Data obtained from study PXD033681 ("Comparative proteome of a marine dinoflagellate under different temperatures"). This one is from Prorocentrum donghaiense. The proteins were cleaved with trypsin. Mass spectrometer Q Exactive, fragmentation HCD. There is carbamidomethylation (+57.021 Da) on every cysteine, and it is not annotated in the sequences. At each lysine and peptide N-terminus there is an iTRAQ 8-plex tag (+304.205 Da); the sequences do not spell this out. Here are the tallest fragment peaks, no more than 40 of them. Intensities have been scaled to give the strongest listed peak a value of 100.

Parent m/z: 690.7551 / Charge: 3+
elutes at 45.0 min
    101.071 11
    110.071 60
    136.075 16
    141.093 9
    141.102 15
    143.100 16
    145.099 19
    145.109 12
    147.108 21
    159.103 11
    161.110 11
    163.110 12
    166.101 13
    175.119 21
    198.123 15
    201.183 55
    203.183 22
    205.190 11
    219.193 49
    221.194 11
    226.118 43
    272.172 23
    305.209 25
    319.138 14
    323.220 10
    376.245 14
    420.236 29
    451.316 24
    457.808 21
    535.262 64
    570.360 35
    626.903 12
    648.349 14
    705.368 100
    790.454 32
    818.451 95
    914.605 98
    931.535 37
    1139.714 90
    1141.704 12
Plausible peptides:
  DDLGLLPQPLKPR, 0.99
Mass error: -1.1 ppm
Matched intensity: 64%
Backbone bonds with an ion: 9 of 12
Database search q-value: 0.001
Neutral mass: 2069.243 Da
Order not shown by the fragments: P7-Q8, P9-K11
Fragment assignments:
- Q immonium, 101.071
- y1+, 175.119
- PQ-CO internal, 198.123
- PQ internal, 226.118
- y2+, 272.172
- tag ion, 305.209
- b1+, 420.236
- y5++, 457.808
- b2+, 535.262
- y7++, 570.360
- y8++, 626.903
- b3+, 648.349
- b4+, 705.368
- a5+, 790.454
- b5+, 818.451
- y5+, 914.605
- b6+, 931.535
- y7+, 1139.714